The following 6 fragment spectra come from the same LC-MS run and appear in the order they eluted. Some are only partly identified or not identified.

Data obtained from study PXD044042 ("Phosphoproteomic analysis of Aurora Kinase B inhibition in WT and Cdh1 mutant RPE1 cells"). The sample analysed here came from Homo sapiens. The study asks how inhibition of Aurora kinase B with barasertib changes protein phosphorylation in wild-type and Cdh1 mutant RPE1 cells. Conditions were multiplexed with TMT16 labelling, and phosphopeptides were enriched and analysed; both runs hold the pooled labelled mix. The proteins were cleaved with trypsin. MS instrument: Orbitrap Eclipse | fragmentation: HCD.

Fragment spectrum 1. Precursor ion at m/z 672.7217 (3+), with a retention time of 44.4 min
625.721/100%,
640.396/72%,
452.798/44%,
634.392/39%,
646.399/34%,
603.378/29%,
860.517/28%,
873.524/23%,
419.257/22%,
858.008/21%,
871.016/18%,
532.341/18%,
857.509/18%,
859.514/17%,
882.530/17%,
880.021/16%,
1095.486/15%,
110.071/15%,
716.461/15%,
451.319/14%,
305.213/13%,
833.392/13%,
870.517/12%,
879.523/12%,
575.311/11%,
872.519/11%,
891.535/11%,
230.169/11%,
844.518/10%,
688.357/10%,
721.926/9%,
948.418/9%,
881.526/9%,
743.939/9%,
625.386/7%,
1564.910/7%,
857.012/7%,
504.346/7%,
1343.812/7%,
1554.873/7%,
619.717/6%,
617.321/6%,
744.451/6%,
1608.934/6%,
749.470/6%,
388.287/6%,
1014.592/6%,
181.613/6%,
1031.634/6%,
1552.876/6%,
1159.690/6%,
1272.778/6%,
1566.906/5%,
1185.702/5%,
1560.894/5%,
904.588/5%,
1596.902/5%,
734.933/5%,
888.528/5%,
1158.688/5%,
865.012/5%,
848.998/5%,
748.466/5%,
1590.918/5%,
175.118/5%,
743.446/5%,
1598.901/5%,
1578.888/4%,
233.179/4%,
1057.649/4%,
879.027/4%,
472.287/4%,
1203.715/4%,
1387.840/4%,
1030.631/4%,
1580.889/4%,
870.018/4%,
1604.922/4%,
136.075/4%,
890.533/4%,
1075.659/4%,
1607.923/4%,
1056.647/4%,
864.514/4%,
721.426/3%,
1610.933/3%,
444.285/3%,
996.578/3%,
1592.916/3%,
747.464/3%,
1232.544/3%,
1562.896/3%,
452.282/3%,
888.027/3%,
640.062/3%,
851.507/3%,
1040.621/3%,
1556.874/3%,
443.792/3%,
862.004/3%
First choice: (+304.21)-NIAIQTS(+79.97)PSLRK(+304.21)
Estimated probability: 0.85
Runners-up: (+304.21)-NIAIQT(+79.97)SPSLRK(+304.21) (confidence 0.15)
Localization is not certain.
Precursor error: +0.3 ppm
Share of listed intensity explained: 19%
Bond coverage: 7 of 11
Observed mass: 2015.143 Da
Order not shown by the fragments: T6-S7, P8-R11
Fragment assignments under the best match: y5^2 (452.798); b3 (603.378); b1 (419.257); b2 (532.341); b4 (716.461); y1 (451.319); tag ion (305.213); b5 (844.518); a2 (504.346); b7-H3PO4 (1014.592); y5 (904.588); y5-NH3^2 (444.285); parent-H3PO4^3 (640.062); y5-H2O^2 (443.792)

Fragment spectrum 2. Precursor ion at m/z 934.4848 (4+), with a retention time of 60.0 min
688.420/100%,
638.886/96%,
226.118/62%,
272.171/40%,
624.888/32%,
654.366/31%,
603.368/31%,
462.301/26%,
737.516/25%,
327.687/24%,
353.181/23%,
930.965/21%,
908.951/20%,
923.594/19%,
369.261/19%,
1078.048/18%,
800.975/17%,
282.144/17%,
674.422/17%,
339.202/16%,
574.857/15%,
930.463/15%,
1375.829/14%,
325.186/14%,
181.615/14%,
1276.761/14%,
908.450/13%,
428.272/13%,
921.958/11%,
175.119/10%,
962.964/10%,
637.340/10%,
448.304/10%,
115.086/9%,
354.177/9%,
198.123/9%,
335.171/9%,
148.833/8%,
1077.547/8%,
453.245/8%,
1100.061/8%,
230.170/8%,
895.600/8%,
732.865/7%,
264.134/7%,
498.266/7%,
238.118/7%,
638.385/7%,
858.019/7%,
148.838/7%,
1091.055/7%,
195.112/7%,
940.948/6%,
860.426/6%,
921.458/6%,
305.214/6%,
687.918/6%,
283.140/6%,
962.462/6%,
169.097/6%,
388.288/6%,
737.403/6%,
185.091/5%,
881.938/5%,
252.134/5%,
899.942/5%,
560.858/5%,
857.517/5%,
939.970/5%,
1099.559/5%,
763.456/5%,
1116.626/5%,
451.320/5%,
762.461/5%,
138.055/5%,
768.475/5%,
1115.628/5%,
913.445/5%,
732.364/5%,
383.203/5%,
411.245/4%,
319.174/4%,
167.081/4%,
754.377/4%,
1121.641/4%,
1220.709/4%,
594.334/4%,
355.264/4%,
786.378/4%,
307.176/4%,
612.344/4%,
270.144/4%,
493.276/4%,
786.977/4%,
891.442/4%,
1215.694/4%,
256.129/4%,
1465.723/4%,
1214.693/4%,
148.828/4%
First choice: (+304.21)-K(+304.21)WPQGAVPQLPPSAPATSEM(+15.99)TTT(+79.97)PERPR
Estimated probability: 0.90
Precursor error: -1.3 ppm
Share of listed intensity explained: 65%
Bond coverage: 12 of 27
Observed mass: 3733.910 Da
Order not shown by the fragments: P3-Q4, P8-Q9, P11-T23, P24-E25
Fragment assignments: b7^2 (688.420); b6^2 (638.886); PQ internal (226.118); y2 (272.171); y5 (654.366); b5^2 (603.368); b2^2 (462.301); b1 (737.516); y5^2 (327.687); PPSA internal (353.181); b2 (923.594); b1^2 (369.261); b9^2 (800.975); PPS internal (282.144); PQL internal (339.202); b4^2 (574.857); b7 (1375.829); VPQ internal (325.186); b6 (1276.761); y3 (428.272); y1 (175.119); y18-H3PO4^2+i (962.964); y5-NH3 (637.340); PQGA internal (354.177); PQ-CO internal (198.123); PQGAV internal (453.245); a2 (895.600); PPS-H2O internal (264.134); PSA-H2O internal (238.118); b10^2+i (858.019); PP internal (195.112); tag ion (305.214); PQG internal (283.140); y18-H3PO4^2 (962.462); AP internal (169.097); y6-H3PO4 (737.403); PS internal (185.091); PAT-H2O internal (252.134); b10^2 (857.517); PER internal (383.203); y3-NH3 (411.245); y5-NH3^2 (319.174); PS-H2O internal (167.081); y14-H3PO4^2 (786.378); PAT internal (270.144); PSA internal (256.129)

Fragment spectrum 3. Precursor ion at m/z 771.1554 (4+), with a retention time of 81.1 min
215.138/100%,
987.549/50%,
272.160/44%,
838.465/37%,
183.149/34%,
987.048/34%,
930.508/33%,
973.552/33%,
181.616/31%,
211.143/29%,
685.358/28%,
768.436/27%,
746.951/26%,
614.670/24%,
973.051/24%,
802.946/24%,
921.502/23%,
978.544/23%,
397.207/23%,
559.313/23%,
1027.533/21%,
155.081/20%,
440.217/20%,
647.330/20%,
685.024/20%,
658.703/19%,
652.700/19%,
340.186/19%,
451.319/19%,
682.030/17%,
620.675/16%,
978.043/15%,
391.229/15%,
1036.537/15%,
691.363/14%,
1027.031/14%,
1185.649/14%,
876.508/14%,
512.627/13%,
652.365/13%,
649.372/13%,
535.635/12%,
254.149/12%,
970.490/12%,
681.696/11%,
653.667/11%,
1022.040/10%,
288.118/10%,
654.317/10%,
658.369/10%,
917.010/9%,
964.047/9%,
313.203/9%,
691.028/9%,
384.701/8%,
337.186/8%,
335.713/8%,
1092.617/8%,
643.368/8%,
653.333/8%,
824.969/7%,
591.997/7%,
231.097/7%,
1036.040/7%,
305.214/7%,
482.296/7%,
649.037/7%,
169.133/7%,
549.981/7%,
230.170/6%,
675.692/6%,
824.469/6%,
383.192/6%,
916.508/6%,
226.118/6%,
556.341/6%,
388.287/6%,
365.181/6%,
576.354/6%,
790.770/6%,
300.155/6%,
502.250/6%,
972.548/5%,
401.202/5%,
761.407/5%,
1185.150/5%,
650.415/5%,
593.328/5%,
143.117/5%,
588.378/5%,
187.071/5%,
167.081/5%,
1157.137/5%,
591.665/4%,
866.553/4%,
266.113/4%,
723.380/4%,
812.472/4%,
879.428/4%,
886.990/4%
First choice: (+304.21)-K(+304.21)EERPTADS(+79.97)APSLPLEGITEGPV
Estimated probability: 0.98
Precursor error: -0.1 ppm
Share of listed intensity explained: 42%
Bond coverage: 10 of 22
Observed mass: 3080.592 Da
Order not shown by the fragments: K1-E2, E3-R4, P5-D8, S9-S12, L15-I18, P22-V23
Fragment assignments: y2 (215.138); b13-H3PO4^2+i (987.549); y3 (272.160); b10-H3PO4^2 (838.465); b13-H3PO4^2 (987.048); b12-H3PO4^2 (930.508); b8^2 (768.436); b9-H3PO4^2 (802.946); PLEG internal (397.207); b13-NH3^2 (1027.533); PLE internal (340.186); b13^2+i (1036.537); b13^3+i (691.363); b13-H2O^2 (1027.031); b17-H3PO4^2+i (1185.649); b8^3 (512.627); y3-H2O (254.149); b12-H2O^2 (970.490); b12^3+i (653.667); TAD internal (288.118); b13^3 (691.028); b12^3 (653.333); b13^2 (1036.040); tag ion (305.214); y4-H2O (383.192); b4^2 (576.354); LEG internal (300.155); y5 (502.250); y4 (401.202); b17-H3PO4^2 (1185.150); b2 (866.553); b14^3 (723.380); b11-H3PO4^2 (886.990)

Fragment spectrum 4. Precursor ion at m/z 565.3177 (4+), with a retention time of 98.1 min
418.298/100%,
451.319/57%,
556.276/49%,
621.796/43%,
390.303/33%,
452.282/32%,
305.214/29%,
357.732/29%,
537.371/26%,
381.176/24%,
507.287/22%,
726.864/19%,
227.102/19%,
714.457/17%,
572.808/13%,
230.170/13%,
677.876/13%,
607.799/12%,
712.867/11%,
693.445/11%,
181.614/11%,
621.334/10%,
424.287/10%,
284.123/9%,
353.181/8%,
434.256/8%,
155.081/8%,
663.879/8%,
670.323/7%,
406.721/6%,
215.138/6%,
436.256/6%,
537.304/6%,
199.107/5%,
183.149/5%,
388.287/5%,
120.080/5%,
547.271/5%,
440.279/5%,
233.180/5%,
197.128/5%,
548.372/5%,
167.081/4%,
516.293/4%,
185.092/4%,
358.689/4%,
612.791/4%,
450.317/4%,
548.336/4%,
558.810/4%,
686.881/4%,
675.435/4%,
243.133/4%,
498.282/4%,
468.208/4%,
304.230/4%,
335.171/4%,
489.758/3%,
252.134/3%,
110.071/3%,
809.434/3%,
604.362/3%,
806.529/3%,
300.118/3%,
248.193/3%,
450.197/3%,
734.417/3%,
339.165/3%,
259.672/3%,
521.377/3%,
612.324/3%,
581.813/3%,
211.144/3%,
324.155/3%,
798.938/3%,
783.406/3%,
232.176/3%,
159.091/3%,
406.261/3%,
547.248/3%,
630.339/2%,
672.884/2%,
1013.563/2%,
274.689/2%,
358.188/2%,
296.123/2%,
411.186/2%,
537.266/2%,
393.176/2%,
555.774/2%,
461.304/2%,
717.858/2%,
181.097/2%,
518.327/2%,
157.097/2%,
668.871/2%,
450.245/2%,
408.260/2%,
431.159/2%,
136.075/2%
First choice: (+304.21)-GRLT(+79.97)PSDMPLLELK(+304.21)
Estimated probability: 0.99
Precursor error: +0.6 ppm
Share of listed intensity explained: 41%
Bond coverage: 8 of 13
Observed mass: 2257.242 Da
Order not shown by the fragments: G1-R2, L3-T4, P5-D7, E12-L13
Fragment assignments: y1 (451.319); b7^2 (556.276); b8^2 (621.796); tag ion (305.214); b4-H3PO4^2 (357.732); b7-H3PO4^2 (507.287); b10^2 (726.864); b4-H3PO4 (714.457); b8-H3PO4^2 (572.808); b10-H3PO4^2 (677.876); y3 (693.445); b9-H3PO4^2 (621.334); b9^2 (670.323); b4^2 (406.721); b7-H2O^2 (547.271); b8-H2O^2 (612.791); y3-H2O (675.435); b6-H2O^2 (489.758); y4 (806.529); PSD internal (300.118); b11-H3PO4^2 (734.417); b2^2 (259.672); b12-H3PO4^2 (798.938); b11^2 (783.406); b5-H3PO4^2 (406.261); b7-H3PO4 (1013.563); b10-H2O^2 (717.858); PSDM internal (431.159)

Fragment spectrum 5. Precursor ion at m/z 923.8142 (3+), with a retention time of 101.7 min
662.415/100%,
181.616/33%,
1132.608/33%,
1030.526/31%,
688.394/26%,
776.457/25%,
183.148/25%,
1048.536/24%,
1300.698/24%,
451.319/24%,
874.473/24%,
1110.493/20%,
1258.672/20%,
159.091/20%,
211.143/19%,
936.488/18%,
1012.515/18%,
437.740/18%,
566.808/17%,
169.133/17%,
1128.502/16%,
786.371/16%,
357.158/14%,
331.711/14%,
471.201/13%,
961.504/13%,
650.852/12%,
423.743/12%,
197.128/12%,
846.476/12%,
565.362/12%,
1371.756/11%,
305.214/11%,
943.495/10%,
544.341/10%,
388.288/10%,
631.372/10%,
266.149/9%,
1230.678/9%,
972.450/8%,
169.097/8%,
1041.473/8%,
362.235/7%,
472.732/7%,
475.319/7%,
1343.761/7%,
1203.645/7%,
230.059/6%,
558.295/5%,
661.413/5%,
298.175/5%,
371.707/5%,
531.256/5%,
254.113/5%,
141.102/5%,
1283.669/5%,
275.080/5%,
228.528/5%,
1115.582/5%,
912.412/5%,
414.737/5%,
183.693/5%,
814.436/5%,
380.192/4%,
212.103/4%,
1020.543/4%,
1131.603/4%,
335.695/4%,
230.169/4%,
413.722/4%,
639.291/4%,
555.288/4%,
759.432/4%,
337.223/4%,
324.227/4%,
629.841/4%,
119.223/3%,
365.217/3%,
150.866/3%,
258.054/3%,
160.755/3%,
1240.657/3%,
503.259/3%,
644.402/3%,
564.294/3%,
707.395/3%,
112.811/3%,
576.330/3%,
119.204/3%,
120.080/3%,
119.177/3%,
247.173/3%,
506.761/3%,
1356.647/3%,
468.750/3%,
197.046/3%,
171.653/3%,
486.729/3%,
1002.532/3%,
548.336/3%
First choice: (+304.21)-GLS(+79.97)SGWSSPLLPAPVC(+57.02)NPNK(+304.21)
Estimated probability: 0.80
Runners-up: (+304.21)-GLSS(+79.97)GWSSPLLPAPVC(+57.02)NPNK(+304.21) (confidence 0.20)
Localization is not certain.
Observed mass: 2768.421 Da
Fragment assignments under the best match: y3 (662.415); y7 (1132.608); b5-H3PO4 (688.394); y4 (776.457); PL-CO internal (183.148); b8-H3PO4 (1048.536); y9 (1300.698); y1 (451.319); b6-H3PO4 (874.473); b10-H3PO4 (1258.672); immonium W (159.091); PL internal (211.143); y5 (936.488); y7^2 (566.808); PV-CO internal (169.133); b8-H2O (1128.502); b5 (786.371); PVC(+57.02) internal (357.158); y3^2 (331.711); PVC(+57.02)N internal (471.201); b7-H3PO4 (961.504); y9^2 (650.852); PV internal (197.128); y2 (565.362); b11-H3PO4 (1371.756); tag ion (305.214); b3-H3PO4 (544.341); b4-H3PO4 (631.372); PAP internal (266.149); b6 (972.450); PA internal (169.097); b7-H2O (1041.473); b1 (362.235); b2 (475.319); y8 (1203.645); y7-NH3^2 (558.295); SPL internal (298.175); PA-CO internal (141.102); y9-NH3 (1283.669); C(+57.02)N internal (275.080); y7-NH3 (1115.582); NP internal (212.103); PAPVC(+57.02)N internal (639.291); y4-NH3 (759.432); PLL internal (324.227); PAPV internal (365.217); y3-H2O (644.402); y10^2 (707.395); b10 (1356.647); y5^2 (468.750); y2-NH3 (548.336)

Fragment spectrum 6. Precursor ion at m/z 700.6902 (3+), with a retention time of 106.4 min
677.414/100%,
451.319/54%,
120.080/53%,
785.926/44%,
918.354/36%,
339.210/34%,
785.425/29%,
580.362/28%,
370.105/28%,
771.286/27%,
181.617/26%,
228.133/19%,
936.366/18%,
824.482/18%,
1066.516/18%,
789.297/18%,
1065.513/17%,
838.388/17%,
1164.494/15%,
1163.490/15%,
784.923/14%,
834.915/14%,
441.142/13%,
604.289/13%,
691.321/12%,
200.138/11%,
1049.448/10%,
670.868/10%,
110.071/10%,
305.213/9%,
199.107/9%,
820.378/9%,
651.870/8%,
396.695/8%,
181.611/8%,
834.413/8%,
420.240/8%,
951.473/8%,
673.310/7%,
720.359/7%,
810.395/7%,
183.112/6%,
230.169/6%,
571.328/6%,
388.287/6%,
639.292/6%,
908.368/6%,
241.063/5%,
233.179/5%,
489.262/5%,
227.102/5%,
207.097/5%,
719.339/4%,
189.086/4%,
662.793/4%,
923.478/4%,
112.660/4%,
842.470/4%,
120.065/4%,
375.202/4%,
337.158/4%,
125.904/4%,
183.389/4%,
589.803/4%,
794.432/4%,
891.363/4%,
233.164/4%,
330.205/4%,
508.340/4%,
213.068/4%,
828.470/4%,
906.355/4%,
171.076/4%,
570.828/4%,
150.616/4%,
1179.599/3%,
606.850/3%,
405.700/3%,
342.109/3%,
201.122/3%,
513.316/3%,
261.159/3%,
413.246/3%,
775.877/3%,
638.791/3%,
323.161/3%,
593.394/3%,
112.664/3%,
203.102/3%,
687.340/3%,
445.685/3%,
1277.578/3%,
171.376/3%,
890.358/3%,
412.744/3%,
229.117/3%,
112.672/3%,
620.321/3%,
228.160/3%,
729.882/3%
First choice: (+304.21)-DS(+79.97)DSFLNIFPEK(+304.21)
Estimated probability: 0.99
Precursor error: +0.7 ppm
Share of listed intensity explained: 57%
Bond coverage: 9 of 11
Observed mass: 2099.049 Da
Order not shown by the fragments: S2-S4
Fragment assignments: y3 (677.414); y1 (451.319); immonium F (120.080); b5-H2O (918.354); y3^2 (339.210); y2 (580.362); b4-H2O (771.286); LN internal (228.133); b5 (936.366); y4 (824.482); b7-H3PO4+i (1066.516); b4 (789.297); b7-H3PO4 (1065.513); b5-H3PO4 (838.388); b7+i (1164.494); b7 (1163.490); b3-H3PO4 (604.289); b4-H3PO4 (691.321); LN-CO internal (200.138); b6 (1049.448); tag ion (305.213); PE-CO internal (199.107); b1 (420.240); b6-H3PO4 (951.473); a5 (908.368); b2-H3PO4 (489.262); PE internal (227.102); FLN internal (375.202); FL-CO internal (233.164); y3-H2O^2 (330.205); FL internal (261.159); y4^2 (412.744)